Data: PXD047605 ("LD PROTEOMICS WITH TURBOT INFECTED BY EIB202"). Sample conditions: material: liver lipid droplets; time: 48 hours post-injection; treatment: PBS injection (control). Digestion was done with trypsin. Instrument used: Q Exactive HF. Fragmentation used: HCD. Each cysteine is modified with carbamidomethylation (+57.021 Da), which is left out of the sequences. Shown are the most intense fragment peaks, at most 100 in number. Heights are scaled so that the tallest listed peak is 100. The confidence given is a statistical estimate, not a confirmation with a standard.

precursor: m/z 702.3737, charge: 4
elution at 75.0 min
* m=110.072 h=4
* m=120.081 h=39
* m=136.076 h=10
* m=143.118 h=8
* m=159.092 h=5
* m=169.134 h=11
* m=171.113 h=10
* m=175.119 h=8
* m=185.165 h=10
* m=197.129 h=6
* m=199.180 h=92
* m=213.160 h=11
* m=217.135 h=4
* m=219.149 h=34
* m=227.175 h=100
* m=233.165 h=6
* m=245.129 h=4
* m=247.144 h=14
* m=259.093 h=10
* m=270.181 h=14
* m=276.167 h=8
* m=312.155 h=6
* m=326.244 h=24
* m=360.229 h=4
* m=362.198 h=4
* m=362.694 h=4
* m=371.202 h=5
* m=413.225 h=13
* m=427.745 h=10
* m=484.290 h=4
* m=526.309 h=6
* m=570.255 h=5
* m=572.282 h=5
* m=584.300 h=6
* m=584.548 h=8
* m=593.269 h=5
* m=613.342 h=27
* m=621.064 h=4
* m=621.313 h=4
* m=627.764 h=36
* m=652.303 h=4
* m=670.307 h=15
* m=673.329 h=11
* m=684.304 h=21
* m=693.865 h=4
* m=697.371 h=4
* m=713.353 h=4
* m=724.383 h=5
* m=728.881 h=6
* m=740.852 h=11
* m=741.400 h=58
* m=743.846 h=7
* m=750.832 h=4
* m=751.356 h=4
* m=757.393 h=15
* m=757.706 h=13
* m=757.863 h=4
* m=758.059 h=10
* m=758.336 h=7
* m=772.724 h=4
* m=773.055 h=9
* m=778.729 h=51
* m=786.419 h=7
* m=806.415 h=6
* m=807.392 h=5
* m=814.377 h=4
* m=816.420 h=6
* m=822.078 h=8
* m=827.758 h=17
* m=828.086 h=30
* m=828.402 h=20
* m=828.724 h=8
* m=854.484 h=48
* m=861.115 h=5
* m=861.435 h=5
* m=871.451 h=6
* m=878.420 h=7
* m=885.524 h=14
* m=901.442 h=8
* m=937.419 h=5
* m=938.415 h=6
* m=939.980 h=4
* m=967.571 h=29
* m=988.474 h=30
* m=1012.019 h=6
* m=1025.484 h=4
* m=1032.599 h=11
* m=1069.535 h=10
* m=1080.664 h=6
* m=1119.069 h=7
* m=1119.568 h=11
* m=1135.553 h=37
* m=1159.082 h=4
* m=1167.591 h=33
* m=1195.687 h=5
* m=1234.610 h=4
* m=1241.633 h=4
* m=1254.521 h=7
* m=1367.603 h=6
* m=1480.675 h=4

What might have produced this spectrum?
ILVFPVDGSHWVNM(ox)DLLIQSLHTR, probability 0.99

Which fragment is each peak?
- b2, 227.175
- a2, 199.180
- y6, 741.400
- y20^3, 778.729
- y7, 854.484
- imm F, 120.081
- internal-VF-28, 219.149
- y20^2, 1167.591
- y21^3 iso1, 828.086
- y8, 967.571
- y5, 613.342
- b3, 326.244
- y21^3, 827.758
- internal-VF, 247.144
- y3, 413.225
- y19^2 iso1, 1119.568
- internal-PV-28, 169.134
- internal-LV, 213.160
- y7^2, 427.745
- y18^2, 1069.535
- internal-LV-28, 185.165
- y2, 276.167
- y1, 175.119
- y19^2, 1119.069
- y14^2, 871.451
- internal-PVD, 312.155
- y9, 1080.664
- y4, 526.309
- b14^2, 806.415
- y17^2, 1012.019
- y12^2, 728.881
- internal-PV, 197.129
- y10, 1195.687
- y6^2, 371.202
- imm W, 159.092
- y6-17, 724.383
- internal-PVDGSH, 593.269
- y21^4, 621.064
- y15^2, 939.980
- y8^2, 484.290
- y6-17^2, 362.694
- internal-FP, 245.129
- y6-18^2, 362.198
- y21^4 iso1, 621.313
- internal-FP-28, 217.135
- y18^3, 713.353
- y20-17^2, 1159.082
- internal-LVF, 360.229
- imm H, 110.072